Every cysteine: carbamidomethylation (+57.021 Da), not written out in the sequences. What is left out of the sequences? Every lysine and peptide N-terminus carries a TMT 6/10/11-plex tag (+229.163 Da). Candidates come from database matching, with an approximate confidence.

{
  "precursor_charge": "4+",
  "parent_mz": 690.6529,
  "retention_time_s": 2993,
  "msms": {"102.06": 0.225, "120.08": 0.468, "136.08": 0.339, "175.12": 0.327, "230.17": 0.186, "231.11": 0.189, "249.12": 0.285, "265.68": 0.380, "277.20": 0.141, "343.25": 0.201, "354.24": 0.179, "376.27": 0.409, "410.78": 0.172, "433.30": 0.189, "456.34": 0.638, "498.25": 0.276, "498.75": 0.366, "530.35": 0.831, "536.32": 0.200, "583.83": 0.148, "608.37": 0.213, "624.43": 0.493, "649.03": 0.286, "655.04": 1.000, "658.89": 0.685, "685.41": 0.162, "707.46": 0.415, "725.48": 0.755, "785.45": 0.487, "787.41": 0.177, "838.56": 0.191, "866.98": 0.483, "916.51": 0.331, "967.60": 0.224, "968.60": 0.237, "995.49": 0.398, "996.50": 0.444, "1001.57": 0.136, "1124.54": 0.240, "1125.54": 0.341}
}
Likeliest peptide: PLTGKDEAVAEYVLGVEPGK [highly likely, 90%]
Mods: only the fixed ones
Elemental formula: C117[13C]12H210N25[15N]3O37
Mass error: +3.6 ppm
Matched intensity: 30%
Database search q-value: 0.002
Residues whose order the peaks leave open: P1-V9, A10-E11, L14-G15, V16-E17
Ion assignments: y3 530.35; b11²⁺ 785.45; b12²⁺ 866.98; y1 376.27; y3²⁺ 265.68; imm. Y 136.08; b13²⁺ 916.51; imm. E 102.06; y2 433.30; whole tag 230.17; b9²⁺ 685.41; b15²⁺ 1001.57

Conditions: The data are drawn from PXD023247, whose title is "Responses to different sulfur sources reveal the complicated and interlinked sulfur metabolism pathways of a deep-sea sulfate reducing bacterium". This sample is of Oceanidesulfovibrio marinus origin. Recorded for this sample: run type: fraction series; strain: CS1; material: cells. enzyme=trypsin. The instrument in this experiment was Q Exactive Plus; ions were fragmented by HCD.